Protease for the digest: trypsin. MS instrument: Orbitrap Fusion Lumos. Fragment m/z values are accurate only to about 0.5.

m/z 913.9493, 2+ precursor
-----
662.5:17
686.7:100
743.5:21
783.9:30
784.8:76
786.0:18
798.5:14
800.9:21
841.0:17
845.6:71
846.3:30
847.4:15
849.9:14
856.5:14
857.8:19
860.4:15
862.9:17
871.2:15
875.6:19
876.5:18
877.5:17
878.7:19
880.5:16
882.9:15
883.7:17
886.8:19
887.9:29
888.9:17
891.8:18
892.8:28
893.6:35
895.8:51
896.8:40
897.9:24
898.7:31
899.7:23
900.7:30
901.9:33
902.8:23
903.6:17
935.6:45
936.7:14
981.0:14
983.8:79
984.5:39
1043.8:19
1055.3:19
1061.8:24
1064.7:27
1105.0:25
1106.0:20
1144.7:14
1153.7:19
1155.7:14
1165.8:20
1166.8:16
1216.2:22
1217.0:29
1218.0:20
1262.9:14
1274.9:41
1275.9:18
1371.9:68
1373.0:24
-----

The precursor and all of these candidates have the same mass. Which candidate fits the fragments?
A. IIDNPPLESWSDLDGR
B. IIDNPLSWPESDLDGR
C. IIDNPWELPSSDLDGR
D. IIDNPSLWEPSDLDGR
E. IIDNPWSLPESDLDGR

A
Matched fragment ions of the b and y series: 11 for A, 9 for B, 9 for C, 9 for D and 9 for E.

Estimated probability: 99%
Explained peaks: [(662.5, "y6"), (686.7, "y12^2"), (857.8, "y15^2"), (892.8, "b8"), (935.6, "y8"), (936.7, "y8+i"), (1064.7, "y9"), (1165.8, "b10"), (1166.8, "b10+i"), (1274.9, "y11"), (1275.9, "y11+i"), (1371.9, "y12"), (1373.0, "y12+i")]